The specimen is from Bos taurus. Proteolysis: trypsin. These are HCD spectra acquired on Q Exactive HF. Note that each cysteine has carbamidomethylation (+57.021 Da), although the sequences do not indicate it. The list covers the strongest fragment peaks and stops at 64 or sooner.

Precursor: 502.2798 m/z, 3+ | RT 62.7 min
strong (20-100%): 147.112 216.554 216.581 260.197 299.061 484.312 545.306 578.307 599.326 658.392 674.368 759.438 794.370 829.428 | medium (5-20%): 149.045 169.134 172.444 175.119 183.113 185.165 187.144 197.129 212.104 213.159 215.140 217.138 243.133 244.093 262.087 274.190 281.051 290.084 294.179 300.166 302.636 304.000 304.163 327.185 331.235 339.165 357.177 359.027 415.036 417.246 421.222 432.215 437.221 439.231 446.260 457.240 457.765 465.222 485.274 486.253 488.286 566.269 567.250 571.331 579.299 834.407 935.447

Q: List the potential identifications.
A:
1. NAAHALPATLGALER (99%)

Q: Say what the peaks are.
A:
* 175.119 = y1+
* 304.163 = y2+
* 417.246 = y3+
* 488.286 = y4+
* 545.306 = y5+
* 658.392 = y6+
* 759.438 = y7+
* 465.222 = b5+
* 578.307 = b6+
* 829.428 = b9-H2O+